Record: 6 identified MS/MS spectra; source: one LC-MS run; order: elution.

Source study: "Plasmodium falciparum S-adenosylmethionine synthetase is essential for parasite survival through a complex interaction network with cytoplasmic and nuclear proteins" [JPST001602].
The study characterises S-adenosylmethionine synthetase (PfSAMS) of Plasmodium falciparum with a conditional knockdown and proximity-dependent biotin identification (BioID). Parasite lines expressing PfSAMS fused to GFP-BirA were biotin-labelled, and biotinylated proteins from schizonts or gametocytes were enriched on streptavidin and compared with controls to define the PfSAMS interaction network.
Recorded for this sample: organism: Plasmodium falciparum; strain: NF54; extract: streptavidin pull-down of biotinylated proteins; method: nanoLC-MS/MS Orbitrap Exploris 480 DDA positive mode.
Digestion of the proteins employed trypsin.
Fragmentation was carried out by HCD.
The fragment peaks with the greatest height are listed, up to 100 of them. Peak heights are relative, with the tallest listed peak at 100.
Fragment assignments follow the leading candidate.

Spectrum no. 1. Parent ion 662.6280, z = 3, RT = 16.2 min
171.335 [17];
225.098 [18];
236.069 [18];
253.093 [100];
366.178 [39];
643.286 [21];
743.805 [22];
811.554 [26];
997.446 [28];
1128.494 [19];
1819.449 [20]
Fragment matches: b2 (253.093) | b3 (366.178) | y8 (997.446) | b5 (643.286) | y9 (1128.494) | a2 (225.098)
Top candidate: DHIYNNTMNNDKDTYK 0.90
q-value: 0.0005; Neutral mass: 1984.862 Da; Residues the ladder does not order: D1-H2, Y4-N5, N6-T7, N9-K16

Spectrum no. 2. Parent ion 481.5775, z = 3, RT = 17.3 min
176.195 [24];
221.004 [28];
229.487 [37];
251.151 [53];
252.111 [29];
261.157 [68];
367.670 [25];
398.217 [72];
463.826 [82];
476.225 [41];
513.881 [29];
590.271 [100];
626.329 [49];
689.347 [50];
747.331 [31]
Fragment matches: b5 (590.271) | y3 (398.217) | y2 (261.157) | internal-IH (251.151) | y5 (626.329) | b4 (476.225) | internal-HN (252.111)
Top candidate: (pyro)-QNIHNVQDIHNK 0.99
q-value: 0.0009; Neutral mass: 1441.711 Da; Residues the ladder does not order: Q1-H4, V6-Q7, D8-I9, N11-K12

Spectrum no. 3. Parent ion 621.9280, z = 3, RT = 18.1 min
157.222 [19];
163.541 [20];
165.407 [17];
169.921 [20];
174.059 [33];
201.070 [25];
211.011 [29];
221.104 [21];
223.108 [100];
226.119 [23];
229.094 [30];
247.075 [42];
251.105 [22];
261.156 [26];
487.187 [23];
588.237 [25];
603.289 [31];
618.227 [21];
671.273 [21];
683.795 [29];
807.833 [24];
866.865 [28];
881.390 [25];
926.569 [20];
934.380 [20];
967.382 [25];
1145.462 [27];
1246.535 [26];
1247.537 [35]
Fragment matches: b2 (247.075) | y10 iso1 (1247.537) | y5 (603.289) | y11-NH3++ (683.795) | y14++ (866.865) | y10 (1246.535) | y2 (261.156) | b5 (618.227)
Top candidate: MDAYHTTYDYNNNNK 0.90
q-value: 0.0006; Neutral mass: 1862.762 Da; Residues the ladder does not order: A3-H5, T6-Y10, N14-K15

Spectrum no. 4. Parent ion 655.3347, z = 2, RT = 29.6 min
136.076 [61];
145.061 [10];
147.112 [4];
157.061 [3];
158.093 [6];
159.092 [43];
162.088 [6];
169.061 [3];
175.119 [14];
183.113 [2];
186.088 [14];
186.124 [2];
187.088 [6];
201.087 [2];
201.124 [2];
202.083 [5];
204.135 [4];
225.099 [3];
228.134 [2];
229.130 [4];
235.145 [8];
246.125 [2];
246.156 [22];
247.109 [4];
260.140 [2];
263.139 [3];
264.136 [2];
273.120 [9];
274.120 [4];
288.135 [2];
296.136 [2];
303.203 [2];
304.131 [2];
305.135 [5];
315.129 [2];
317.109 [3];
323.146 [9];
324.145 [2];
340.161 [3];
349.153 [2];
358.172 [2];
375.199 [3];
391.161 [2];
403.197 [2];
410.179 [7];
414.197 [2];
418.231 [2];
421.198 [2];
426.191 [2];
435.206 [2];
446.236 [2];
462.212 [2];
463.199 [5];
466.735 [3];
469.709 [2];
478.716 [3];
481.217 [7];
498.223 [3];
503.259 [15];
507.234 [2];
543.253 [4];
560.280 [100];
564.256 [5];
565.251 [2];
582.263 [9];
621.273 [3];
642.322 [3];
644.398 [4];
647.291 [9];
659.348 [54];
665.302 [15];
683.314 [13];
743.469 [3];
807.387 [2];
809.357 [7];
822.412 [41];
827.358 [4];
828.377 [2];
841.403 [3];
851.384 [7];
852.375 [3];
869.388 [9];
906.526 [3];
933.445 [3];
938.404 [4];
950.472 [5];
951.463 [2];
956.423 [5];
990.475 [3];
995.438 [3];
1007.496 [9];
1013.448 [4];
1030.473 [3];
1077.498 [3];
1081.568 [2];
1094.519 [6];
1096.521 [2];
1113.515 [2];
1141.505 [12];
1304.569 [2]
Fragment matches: imm. Y (136.076) | b2 (202.083) | y1 (147.112) | y2 (204.135) | y6 (644.398) | y7 (743.469) | b3 (317.109) | y8 (906.526) | y4 (418.231) | y3 (303.203) | y2-H2O (186.124)
Top candidate: SNDSYVLIDVGK 0.90
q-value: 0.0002; Neutral mass: 1308.655 Da; Residues the ladder does not order: S1-N2
Likely interfering peptide: NAHSATTWSGQYVGGAEAR (3+), giving y1 (175.119) | b2 (186.088) | y2 (246.156) | b3 (323.146) | y3 (375.199) | b4 (410.179) | y4 (446.236) | b5 (481.217) | y5 (503.259) | y6 (560.280) | b6 (582.263) | y7 (659.348) | b7 (683.314) | y8 (822.412) | b8 (869.388) | y9 (950.472) | b9 (956.423) | y10 (1007.496) | b10 (1013.448) | y11 (1094.519) | b11 (1141.505) | b12 (1304.569)

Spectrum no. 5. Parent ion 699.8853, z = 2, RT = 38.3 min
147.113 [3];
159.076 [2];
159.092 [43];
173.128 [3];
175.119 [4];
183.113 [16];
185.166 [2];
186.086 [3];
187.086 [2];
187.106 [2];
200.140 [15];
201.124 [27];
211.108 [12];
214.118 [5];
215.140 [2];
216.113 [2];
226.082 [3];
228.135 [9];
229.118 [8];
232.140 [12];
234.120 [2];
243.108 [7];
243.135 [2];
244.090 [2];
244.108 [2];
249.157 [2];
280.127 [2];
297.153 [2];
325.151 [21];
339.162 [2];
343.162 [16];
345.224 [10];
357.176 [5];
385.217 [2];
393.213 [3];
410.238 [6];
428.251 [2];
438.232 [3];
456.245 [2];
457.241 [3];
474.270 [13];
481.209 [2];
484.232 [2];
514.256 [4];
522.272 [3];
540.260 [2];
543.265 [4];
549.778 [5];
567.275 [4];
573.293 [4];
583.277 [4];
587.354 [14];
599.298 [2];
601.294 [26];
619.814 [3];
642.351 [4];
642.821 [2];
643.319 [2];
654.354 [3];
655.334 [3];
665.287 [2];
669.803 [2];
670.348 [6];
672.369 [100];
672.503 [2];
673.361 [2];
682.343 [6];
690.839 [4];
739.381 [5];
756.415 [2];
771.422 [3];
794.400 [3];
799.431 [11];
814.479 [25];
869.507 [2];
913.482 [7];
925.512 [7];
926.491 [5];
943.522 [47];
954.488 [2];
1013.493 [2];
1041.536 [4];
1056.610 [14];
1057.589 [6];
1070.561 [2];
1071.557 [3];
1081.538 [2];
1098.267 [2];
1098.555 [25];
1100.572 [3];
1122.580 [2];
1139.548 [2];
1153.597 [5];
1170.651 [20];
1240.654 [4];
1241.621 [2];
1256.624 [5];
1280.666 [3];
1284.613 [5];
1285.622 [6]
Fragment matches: y8 (943.522) | a2 (201.124) | y7 (814.479) | b3-H2O (325.151) | y10 (1170.651) | b3 (343.162) | y9 (1056.610) | y5 (587.354) | y4 (474.270) | b2-H2O (211.108) | y2 (232.140) | y3 (345.224) | b2 (229.118) | b8 (925.512) | y8-NH3 (926.491) | internal-NIE (357.176) | y1 (175.119) | b5-H2O (567.275) | y4-NH3 (457.241) | b4-H2O (438.232) | b7-H2O (794.400) | b4 (456.245) | a4 (428.251)
Top candidate: EVNIENLIEIGR 0.99
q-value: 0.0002; Neutral mass: 1397.756 Da; Residues the ladder does not order: E1-V2, N6-L7

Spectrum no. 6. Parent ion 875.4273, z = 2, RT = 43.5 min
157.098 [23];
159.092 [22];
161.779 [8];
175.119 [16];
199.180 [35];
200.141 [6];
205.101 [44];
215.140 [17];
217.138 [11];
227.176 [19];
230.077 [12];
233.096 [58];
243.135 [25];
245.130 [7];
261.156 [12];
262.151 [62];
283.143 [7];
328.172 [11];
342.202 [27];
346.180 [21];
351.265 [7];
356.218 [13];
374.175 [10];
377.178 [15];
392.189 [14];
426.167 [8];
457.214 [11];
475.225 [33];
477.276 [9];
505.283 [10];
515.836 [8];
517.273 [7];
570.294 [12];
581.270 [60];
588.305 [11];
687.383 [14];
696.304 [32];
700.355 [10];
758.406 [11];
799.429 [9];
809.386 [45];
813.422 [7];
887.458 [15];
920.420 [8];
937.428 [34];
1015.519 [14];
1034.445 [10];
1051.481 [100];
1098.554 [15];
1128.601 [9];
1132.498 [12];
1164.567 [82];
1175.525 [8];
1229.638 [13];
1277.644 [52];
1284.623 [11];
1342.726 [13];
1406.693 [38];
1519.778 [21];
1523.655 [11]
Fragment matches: a2 (199.180) | y11-NH3++ (696.304) | b3 (342.202) | b2 (227.176) | y3 (392.189) | y9 (1132.498) | y2 (261.156) | y12 (1523.655) | y7-NH3++ (457.214) | y4 (505.283)
Top candidate: LLDYIDSFYDIMNK 0.90
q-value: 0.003; Neutral mass: 1748.840 Da; Residues the ladder does not order: Y4-I5, D6-D10, N13-K14